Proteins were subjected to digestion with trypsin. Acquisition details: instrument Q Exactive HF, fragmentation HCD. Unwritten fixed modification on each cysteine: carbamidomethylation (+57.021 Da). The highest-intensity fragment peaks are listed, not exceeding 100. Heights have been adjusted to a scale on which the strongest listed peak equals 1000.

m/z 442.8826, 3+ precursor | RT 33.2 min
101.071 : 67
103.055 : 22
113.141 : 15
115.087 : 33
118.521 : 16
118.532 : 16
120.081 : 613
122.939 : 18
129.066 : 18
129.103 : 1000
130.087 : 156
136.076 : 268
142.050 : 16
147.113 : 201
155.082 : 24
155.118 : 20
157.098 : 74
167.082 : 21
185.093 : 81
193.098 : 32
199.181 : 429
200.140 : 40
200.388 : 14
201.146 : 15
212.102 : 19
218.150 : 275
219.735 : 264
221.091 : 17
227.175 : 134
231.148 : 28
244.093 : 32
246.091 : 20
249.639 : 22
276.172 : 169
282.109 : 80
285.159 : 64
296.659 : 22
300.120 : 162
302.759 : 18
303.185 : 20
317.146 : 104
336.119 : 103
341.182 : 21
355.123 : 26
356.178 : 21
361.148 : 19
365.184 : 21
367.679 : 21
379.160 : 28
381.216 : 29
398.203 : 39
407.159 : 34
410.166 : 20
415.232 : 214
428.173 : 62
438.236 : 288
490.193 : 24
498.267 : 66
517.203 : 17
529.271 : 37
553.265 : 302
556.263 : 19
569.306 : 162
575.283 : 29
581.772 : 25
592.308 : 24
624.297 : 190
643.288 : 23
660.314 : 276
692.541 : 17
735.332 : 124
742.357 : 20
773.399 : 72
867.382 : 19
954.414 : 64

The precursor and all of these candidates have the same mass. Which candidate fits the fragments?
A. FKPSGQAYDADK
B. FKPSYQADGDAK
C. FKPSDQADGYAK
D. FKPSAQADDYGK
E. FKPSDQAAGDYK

C, that is, FKPSDQADGYAK.

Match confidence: 99%
Peak annotations: immonium Q 101.071, immonium F 120.081, y1-H2O 129.103, y1-NH3 130.087, immonium Y 136.076, y1 147.113, y2-H2O 200.140, y2-H2O isotope 201.146, y2 218.150, int(ADG) 244.093, b2 276.172, int(PSD-H2O) 282.109, int(PSD) 300.120, int(DGY) 336.119, y7-H2O++ 367.679, y3 381.216, int(ADGY) 407.159, y4 438.236, y5 553.265, b5 575.283, b11-H2O++ 581.772, y6 624.297, y7-NH3 735.332, y8 867.382, y9 954.414
Probably co-isolated: LIMNPNGK (2+, m/z 443.75): b2 227.175, y4 415.232, y5 529.271, y6 660.314, y7 773.399